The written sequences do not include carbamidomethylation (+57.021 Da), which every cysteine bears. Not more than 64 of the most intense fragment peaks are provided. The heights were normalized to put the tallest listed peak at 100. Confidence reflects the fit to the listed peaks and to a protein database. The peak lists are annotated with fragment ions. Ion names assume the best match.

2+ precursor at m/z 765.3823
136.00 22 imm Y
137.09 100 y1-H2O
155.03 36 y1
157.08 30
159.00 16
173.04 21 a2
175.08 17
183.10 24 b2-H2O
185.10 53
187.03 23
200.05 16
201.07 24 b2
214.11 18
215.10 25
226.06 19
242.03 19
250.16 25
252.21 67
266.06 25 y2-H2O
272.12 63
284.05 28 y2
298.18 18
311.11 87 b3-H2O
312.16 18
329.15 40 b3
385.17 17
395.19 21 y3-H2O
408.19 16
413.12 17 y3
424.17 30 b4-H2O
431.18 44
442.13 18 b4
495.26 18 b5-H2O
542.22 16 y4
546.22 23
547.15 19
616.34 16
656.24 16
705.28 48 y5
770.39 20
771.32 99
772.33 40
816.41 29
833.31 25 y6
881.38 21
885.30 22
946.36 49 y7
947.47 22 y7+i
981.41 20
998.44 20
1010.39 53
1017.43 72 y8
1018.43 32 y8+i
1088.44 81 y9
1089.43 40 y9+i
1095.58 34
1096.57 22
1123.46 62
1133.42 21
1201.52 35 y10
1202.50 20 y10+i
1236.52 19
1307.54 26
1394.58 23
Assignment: EAQLAALQYEEEK(+8.01)
ID confidence: 99%
Runners-up: -
Modified residues: a heavy SILAC label on K13 | Elemental formula: C60[13C]6H104N14[15N]2O25 | Share of listed intensity explained: 46% | Cleavages seen: 11 of 12 | Precursor neutral mass: 1528.750 Da

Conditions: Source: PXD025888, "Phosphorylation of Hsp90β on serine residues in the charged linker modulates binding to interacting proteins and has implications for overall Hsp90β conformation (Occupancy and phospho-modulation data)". Species sampled: Homo sapiens. Data acquired on Orbitrap Fusion. Expect fragment mass errors of up to 0.5 m/z.